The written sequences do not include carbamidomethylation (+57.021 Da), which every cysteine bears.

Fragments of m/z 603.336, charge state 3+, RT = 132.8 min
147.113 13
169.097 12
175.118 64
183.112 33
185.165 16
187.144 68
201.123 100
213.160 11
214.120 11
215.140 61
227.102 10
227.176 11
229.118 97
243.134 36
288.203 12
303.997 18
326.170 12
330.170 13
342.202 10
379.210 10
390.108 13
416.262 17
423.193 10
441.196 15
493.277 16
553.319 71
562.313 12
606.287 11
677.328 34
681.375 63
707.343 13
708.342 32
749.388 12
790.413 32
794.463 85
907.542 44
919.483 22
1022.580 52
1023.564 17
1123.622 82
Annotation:
* 175.118 = y1 +R
* 288.203 = y2 +I
* 416.262 = y3 +Q
* 553.319 = y4 +H
* 681.375 = y5 +Q
* 794.463 = y6 +L
* 907.542 = y7 +I
* 1022.580 = y8 +D
* 1123.622 = y9 +T
* 562.313 = y9^2+
* 229.118 = b2 +LD
* 342.202 = b3 +L
* 201.123 = a2
* 187.144 = int. TL-CO
* 215.140 = int. TL
* 227.176 = int. IL
* 243.134 = int. LE
* 379.210 = int. LQH
Candidate sequences:
  LDLETLTDILQHQIR (almost certain, 99%)
Chemical formula: C79H134N22O26
Intensity explained: 70%
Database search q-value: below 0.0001
Source protein: Arylamine N-acetyltransferase 1 (NAT1, P18440)
Residues: 19-33
Protein's organism: Homo sapiens
Measured neutral mass: 1806.986 Da
Order taken from the database: L1-D2, E4-L6

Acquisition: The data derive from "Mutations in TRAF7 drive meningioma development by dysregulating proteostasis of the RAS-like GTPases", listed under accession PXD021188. The specimen is from Homo sapiens. Sample conditions: material: primary meningeal cells; extract: tryptic digest, total proteome. Protease: trypsin. Which instrument? Q Exactive HF.